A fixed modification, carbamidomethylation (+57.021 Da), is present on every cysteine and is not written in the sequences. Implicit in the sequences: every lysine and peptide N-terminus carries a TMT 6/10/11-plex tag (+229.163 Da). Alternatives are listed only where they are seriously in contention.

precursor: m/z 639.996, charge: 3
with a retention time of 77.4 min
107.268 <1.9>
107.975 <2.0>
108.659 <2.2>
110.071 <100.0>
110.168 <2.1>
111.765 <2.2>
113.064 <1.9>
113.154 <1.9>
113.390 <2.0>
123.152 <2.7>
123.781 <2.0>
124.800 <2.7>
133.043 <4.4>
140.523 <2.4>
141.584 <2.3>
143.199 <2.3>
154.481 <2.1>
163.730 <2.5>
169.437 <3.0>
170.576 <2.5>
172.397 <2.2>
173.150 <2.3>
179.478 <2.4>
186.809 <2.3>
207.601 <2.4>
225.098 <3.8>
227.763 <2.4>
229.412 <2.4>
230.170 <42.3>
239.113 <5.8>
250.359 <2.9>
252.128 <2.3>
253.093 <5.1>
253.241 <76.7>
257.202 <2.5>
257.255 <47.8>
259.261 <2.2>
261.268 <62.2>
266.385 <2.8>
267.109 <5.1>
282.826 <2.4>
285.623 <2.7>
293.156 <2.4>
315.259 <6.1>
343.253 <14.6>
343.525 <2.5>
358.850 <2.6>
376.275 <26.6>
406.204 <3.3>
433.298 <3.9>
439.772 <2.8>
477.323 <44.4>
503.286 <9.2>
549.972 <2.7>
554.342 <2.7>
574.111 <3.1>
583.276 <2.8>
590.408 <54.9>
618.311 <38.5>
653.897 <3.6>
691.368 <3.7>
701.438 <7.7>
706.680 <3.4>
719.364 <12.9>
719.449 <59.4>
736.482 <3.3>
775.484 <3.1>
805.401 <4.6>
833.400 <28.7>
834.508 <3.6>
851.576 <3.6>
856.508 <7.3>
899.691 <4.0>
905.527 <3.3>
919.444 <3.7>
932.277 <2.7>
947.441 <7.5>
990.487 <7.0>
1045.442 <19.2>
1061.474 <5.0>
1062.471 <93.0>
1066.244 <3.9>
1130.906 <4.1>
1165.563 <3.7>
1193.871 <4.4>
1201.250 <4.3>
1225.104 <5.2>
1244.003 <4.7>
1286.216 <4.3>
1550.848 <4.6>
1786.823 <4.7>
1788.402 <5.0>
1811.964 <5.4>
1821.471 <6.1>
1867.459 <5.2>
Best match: LCDTNNDHELTK [almost certain]
Modifications: only the fixed ones
Calculated mass: 1916.9668 Da
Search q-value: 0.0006
Precursor neutral mass: 1916.966 Da
Assignments: Imm-H (110.071), Imm-C(cam) (133.043), internal DH-CO (225.098), whole tag (230.170), internal HE-CO (239.113), internal DH (253.093), internal HE (267.109), a1 (315.259), b1 (343.253), y1 (376.275), y2 (477.323), b2 (503.286), y3 (590.408), b3 (618.311), a4 (691.368), y4-H2O (701.438), b4 (719.364), y4 (719.449), a5 (805.401), b5 (833.400), y5 (856.508), a6 (919.444), b6 (947.441), b7-NH3 (1045.442), b7 (1062.471)

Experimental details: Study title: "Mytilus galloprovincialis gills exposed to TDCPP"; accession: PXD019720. Sample species: Mytilus galloprovincialis. Sample details: run type: fraction series; material: gills; mixed conditions: control, solvent control (acetone) and TDCPP 10 µg/L at 7 and 28 days; extract: high pH reversed-phase peptide fraction; fraction: fraction 3. Enzyme used for proteolysis: trypsin. The instrument used was LTQ Orbitrap Elite.